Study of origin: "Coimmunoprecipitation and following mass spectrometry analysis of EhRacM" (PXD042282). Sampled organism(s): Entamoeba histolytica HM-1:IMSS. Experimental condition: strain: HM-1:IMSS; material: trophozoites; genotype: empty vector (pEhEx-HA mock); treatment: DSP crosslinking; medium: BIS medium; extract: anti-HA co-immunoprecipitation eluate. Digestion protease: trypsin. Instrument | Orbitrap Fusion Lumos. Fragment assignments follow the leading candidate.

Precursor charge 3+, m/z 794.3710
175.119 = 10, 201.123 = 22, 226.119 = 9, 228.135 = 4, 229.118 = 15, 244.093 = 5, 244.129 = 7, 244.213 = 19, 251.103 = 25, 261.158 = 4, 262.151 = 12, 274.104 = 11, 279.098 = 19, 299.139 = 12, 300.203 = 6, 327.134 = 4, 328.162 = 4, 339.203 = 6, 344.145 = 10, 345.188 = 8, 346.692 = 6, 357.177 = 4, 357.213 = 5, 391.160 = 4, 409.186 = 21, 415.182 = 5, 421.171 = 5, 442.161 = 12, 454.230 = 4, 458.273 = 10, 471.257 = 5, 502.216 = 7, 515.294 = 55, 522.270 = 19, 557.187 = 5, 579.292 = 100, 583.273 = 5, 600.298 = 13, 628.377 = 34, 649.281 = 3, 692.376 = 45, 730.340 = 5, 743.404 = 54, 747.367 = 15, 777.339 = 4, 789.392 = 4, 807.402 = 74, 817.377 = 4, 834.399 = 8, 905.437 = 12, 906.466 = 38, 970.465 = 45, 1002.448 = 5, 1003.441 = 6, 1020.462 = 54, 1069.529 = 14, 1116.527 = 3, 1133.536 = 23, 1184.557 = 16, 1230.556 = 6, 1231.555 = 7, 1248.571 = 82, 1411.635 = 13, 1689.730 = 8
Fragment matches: [(175.119, "y1"), (262.151, "y2"), (409.186, "y3"), (522.270, "y4"), (579.292, "y5"), (692.376, "y6"), (346.692, "y6²⁺"), (807.402, "y7"), (970.465, "y8"), (244.129, "b2"), (357.213, "b3"), (471.257, "b4"), (600.298, "b5"), (747.367, "b6"), (834.399, "b7"), (905.437, "b8"), (1020.462, "b9"), (1133.536, "b10"), (1248.571, "b11"), (1411.635, "b12"), (1689.730, "b14"), (345.188, "y3-CH4SO"), (458.273, "y4-CH4SO"), (515.294, "y5-CH4SO"), (628.377, "y6-CH4SO"), (743.404, "y7-CH4SO"), (789.392, "y7-H2O"), (906.466, "y8-CH4SO"), (1069.529, "y9-CH4SO"), (1184.557, "y10-CH4SO"), (226.119, "b2-H2O"), (339.203, "b3-H2O"), (454.230, "b4-NH3"), (583.273, "b5-NH3"), (730.340, "b6-NH3"), (817.377, "b7-NH3"), (1002.448, "b9-H2O"), (1003.441, "b9-NH3"), (1116.527, "b10-NH3"), (1230.556, "b11-H2O"), (1231.555, "b11-NH3"), (201.123, "internal DI-CO"), (228.135, "internal LN"), (229.118, "internal DI"), (244.093, "internal NE"), (251.103, "internal DY-CO"), (274.104, "internal SAD"), (279.098, "internal DY"), (299.139, "internal YY-CO"), (327.134, "internal YY"), (344.145, "internal DID"), (357.177, "internal LNE"), (391.160, "internal NEF"), (415.182, "internal ADID"), (421.171, "internal FSAD"), (442.161, "internal DYY"), (557.187, "internal DYYD")]
Rank 1: DKLNEFSADIDYYDLGIM(ox)SR (prob. 0.99)
Precursor mass error: +0.8 ppm | Precursor neutral mass: 2380.091 Da | Termini: one end was not made by the enzyme